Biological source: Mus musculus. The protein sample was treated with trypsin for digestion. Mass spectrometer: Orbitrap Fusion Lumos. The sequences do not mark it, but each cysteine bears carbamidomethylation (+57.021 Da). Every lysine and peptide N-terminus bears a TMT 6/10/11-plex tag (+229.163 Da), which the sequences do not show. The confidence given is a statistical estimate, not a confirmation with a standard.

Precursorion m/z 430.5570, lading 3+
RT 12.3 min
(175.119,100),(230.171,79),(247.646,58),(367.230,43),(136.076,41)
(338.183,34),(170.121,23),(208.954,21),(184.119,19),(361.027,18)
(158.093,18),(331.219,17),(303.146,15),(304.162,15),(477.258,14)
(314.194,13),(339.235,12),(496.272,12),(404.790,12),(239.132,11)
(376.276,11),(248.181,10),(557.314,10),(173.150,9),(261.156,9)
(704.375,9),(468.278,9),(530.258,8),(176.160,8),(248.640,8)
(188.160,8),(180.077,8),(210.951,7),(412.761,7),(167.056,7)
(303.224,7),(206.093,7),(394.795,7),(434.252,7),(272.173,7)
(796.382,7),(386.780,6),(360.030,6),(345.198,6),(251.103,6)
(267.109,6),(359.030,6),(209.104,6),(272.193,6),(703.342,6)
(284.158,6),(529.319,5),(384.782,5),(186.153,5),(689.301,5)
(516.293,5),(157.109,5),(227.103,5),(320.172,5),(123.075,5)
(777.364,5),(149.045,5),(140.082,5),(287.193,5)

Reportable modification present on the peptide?
No, none to report.

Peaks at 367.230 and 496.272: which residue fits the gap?
Peak-to-peak difference 129.042; matches glutamate (E), residue mass 129.043.

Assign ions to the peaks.
- 175.119: y1 +R
- 331.219: y2 +R
- 247.646: y3^2 +Y
- 367.230: b1 +H
- 184.119: b1^2
- 496.272: b2 +E
- 248.640: b2^2
- 284.158: b3^2 +A
- 796.382: b5 +ND
- 157.109: y1-H2O
- 158.093: y1-NH3
- 314.194: y2-NH3
- 477.258: y3-NH3
- 239.132: y3-NH3^2
- 777.364: y6-NH3
- 339.235: a1
- 468.278: a2
- 320.172: YR internal
- 136.076: imm Y
- 230.171: whole tag

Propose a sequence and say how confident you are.
HEANDYRR (confidence 99%)

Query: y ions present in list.
y1, y2 and y3.